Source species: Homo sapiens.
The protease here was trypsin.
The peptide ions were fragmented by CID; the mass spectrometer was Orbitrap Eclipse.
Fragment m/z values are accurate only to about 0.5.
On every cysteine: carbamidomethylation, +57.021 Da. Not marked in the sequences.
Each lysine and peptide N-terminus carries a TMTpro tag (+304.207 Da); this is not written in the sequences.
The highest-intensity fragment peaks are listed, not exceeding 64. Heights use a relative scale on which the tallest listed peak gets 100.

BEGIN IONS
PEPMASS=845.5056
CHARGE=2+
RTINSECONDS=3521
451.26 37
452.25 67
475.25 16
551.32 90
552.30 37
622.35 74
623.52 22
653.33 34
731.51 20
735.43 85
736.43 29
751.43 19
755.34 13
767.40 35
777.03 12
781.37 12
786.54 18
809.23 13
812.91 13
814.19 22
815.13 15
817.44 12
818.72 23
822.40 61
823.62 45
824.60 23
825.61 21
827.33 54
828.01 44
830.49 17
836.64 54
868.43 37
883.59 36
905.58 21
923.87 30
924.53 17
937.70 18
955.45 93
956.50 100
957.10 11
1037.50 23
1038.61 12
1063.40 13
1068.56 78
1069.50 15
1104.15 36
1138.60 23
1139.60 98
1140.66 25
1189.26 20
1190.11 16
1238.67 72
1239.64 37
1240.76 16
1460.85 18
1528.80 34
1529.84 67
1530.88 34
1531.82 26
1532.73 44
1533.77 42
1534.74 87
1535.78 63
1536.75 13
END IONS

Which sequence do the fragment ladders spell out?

A precursor at m/z 845.5056 with charge 2+ means a neutral mass of 1688.997 Da.

y series, reading in from the C-terminus, initial value water plus a proton (19.018):
y1 451.26: +432.24 = K(+304.21)
y3 653.33: +202.07 = perhaps A + M, or D + S, or T + T (order unknown)
y4 767.40: +114.07 = N
y5 868.43: +101.03 = T
y6 955.45: +87.02 = S
y7 1068.56: +113.11 = L/I
y8 1139.60: +71.04 = A
y9 1238.67: +99.07 = V
End of the y ladder to MH+: 451.33 = F with the terminal +304.21

In the b series, reading runs from the N-terminus and begins at a proton (1.007):
b1 452.25: +451.24 = F with the terminal +304.21
b2 551.32: +99.07 = V
b3 622.35: +71.03 = A
b4 735.43: +113.08 = L/I
b5 822.40: +86.97 = S
b7 1037.50: +215.10 = perhaps N + T, or Q + S (order unknown)
b8 1138.60: +101.10 = T
Mass difference, last b ion to MH+ minus H2O: 533.39 = perhaps K(+304.21) + T (order unknown)

The complement of y 451.26 lies 101.15 from b 1138.60: T

The matched peptide reads FVALSTNTTK and has a calculated mass of 1688.996 Da. The masses do not tell L from I, so that choice is not read from the ladders.

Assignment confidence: confident, 99%
Peak identities:
* 451.26 = y1 +K
* 653.33 = y3 +TT
* 767.40 = y4 +N
* 868.43 = y5 +T
* 955.45 = y6 +S
* 1068.56 = y7 +L
* 1139.60 = y8 +A
* 1238.67 = y9 +V
* 452.25 = b1 +F
* 551.32 = b2 +V
* 622.35 = b3 +A
* 735.43 = b4 +L
* 822.40 = b5 +S
* 1037.50 = b7 +TN
* 1138.60 = b8 +T
* 905.58 = b6-H2O
* 836.64 = precursor-H2O^2
* 623.52 = b3 M+1
* 736.43 = b4 M+1
* 1038.61 = b7 M+1
* 1069.50 = y7 M+1
* 1140.66 = y8 M+1